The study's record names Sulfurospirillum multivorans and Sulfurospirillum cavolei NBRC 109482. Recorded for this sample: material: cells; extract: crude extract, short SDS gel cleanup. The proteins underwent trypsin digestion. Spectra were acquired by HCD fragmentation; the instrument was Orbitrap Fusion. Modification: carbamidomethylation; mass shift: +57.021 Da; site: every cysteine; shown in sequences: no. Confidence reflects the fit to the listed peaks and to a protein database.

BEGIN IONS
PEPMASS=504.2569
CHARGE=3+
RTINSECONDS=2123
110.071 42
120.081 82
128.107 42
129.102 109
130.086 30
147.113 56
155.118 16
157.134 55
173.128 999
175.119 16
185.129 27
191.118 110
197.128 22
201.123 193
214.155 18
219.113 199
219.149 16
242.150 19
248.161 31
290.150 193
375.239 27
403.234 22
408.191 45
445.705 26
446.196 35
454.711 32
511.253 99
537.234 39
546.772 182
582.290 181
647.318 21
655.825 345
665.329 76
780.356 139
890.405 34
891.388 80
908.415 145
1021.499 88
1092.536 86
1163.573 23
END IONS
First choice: TVFAALQDKECTK - almost certain, 99%
Chemical formula: C65H107N17O22S; Error: -0.6 ppm; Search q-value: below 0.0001; Organism: Sulfurospirillum multivorans; Precursor neutral mass: 1509.749 Da; Order taken from the database: T1-V2
Fragment annotation:
  147.11 y1
  248.16 y2
  408.19 y3
  537.23 y4
  665.33 y5
  780.36 y6
  908.42 y7
  454.71 y7++
  1021.50 y8
  511.25 y8++
  1092.54 y9
  546.77 y9++
  1163.57 y10
  582.29 y10++
  655.83 y11++
  201.12 b2
  129.10 y1-H2O
  130.09 y1-NH3
  647.32 y5-H2O
  890.41 y7-H2O
  891.39 y7-NH3
  445.71 y7-H2O++
  446.20 y7-NH3++
  173.13 a2
  157.13 internal AL-CO
  185.13 internal AL
  191.12 internal FA-CO
  214.16 internal LQ-CO
  219.11 internal FA
  242.15 internal LQ
  290.15 internal FAA
  403.23 internal FAAL
  120.08 imm. F